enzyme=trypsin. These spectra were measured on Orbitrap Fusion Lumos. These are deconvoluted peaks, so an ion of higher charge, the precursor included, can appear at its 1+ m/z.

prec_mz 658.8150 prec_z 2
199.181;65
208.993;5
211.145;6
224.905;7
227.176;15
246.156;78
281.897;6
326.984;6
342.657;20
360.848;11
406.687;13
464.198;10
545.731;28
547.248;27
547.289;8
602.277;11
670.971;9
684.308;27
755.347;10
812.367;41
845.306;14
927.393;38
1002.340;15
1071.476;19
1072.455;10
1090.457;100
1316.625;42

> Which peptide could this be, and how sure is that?
IIYDGAHGEDAR (0.99)

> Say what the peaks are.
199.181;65 a2
208.993;5 ?
211.145;6 ?
224.905;7 ?
227.176;15 b2
246.156;78 y2
281.897;6 ?
326.984;6 ?
342.657;20 y6++
360.848;11 ?
406.687;13 y8++
464.198;10 y9++
545.731;28 y10++
547.248;27 y5
547.289;8 ?
602.277;11 y11++
670.971;9 ?
684.308;27 y6
755.347;10 y7
812.367;41 y8
845.306;14 ?
927.393;38 y9
1002.340;15 ?
1071.476;19 b10
1072.455;10 y10-H2O
1090.457;100 y10
1316.625;42 prec